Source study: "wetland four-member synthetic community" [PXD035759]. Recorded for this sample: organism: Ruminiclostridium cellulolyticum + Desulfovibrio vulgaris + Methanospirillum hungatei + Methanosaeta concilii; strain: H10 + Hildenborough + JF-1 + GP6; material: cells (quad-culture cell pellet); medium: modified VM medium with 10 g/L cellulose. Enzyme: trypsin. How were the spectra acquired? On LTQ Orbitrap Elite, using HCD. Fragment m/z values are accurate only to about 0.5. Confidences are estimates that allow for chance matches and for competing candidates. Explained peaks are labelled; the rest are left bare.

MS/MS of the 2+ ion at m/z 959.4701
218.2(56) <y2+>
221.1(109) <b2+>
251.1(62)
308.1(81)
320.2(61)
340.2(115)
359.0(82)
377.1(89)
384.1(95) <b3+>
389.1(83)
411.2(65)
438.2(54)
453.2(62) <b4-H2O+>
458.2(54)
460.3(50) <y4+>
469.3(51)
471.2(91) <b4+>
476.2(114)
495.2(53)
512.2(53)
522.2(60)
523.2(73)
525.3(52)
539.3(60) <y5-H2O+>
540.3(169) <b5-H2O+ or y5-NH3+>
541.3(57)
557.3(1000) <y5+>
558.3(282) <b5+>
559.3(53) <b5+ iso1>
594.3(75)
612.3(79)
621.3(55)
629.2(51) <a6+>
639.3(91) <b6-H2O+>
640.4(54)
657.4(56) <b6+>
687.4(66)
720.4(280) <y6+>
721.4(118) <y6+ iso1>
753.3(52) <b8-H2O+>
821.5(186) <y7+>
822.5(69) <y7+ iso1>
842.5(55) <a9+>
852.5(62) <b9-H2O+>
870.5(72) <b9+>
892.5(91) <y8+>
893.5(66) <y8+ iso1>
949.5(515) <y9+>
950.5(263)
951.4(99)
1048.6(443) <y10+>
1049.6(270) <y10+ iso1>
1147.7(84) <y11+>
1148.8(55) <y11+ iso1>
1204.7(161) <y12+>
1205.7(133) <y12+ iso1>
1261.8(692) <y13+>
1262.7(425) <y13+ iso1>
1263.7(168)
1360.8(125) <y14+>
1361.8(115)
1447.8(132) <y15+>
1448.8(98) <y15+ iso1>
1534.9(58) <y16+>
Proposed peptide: YGYSSVGGVVGATYPNQAK
Certainty: 0.99
Modified residues: none | Elemental formula: C86H128N22O28 | Calculated monoisotopic mass: 1916.9268 Da | Backbone bonds with an ion: 15 of 18 | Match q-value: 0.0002 | Observed mass: 1916.926 Da